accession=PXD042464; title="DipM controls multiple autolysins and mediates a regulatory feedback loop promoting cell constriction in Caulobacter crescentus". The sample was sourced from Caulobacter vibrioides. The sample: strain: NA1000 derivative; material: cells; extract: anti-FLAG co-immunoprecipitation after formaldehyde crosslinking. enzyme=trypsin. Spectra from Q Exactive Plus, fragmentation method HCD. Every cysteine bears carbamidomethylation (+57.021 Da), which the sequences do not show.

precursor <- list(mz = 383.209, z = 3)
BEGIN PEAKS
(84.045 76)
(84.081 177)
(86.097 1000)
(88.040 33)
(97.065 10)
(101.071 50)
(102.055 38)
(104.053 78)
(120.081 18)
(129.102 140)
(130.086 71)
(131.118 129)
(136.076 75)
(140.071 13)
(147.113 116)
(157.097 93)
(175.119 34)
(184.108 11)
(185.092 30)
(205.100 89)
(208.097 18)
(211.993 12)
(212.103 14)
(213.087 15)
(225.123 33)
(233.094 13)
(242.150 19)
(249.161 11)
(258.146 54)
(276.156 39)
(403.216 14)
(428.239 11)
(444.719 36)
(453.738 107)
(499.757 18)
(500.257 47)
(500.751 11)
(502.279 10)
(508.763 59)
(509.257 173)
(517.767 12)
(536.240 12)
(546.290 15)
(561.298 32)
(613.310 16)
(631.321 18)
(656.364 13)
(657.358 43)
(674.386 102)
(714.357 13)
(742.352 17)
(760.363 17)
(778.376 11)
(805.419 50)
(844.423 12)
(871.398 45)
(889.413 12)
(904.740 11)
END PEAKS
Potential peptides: {"LQTMLREEK": "99%"}
Formula: C48H86N14O16S
Theoretical neutral mass: 1146.6067 Da
Matched intensity: 76%
Cleavages seen: 7 of 8
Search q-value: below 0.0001
Species: Caulobacter vibrioides
Precursor neutral mass: 1146.605 Da
Order not shown by the fragments: R6-E7
Interpreted peaks: 84.045 (Imm-E-H2O); 84.081 (Imm-K-NH3); 86.097 (Imm-L/I); 101.071 (Imm-Q); 102.055 (Imm-E); 104.053 (Imm-M); 129.102 (y1-H2O); 130.086 (y1-NH3); 147.113 (y1); 205.100 (int. TM-CO); 225.123 (b2-NH3); 233.094 (int. TM); 242.150 (b2); 258.146 (y2-H2O); 276.156 (y2); 403.216 (y6++); 453.738 (y7++); 502.279 (int. TMLR); 508.763 (y8-H2O++); 509.257 (y8-NH3++); 517.767 (y8++); 561.298 (y4); 656.364 (y5-H2O); 657.358 (y5-NH3); 674.386 (y5); 805.419 (y6)